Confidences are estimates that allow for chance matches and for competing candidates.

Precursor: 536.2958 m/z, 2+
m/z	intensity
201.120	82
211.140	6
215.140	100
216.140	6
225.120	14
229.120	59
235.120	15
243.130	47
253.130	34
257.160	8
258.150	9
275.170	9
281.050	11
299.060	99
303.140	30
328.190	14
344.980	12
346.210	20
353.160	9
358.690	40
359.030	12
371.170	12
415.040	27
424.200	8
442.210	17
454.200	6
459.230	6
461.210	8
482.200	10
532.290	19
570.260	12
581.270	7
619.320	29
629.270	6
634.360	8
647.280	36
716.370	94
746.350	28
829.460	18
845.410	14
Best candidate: EILPSWAQK, probability 0.99
PTMs: none | Chemical formula: C50H78N12O14 | Precursor error: +0.9 ppm | Explained intensity: 44% | Bond coverage: 6 of 8 | Protein's organism: Rattus norvegicus | Neutral mass: 1070.577 Da | Residues whose order the peaks leave open: E1-I2, Q8-K9
Assigned peaks: {"y2": 275.17, "y3": 346.21, "y4": 532.29, "y5": 619.32, "y6": 716.37, "y6++": 358.69, "y7": 829.46, "b2": 243.13, "y2-H2O": 257.16, "y2-NH3": 258.15, "b2-H2O": 225.12, "a2": 215.14, "internal PSW-H2O": 353.16, "internal PSW": 371.17, "internal PSWA": 442.21}

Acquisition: Species: Rattus norvegicus. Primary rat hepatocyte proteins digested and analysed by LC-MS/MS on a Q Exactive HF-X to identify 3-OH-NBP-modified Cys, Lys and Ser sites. The protein sample was treated with trypsin for digestion. Spectra from Q Exactive HF-X.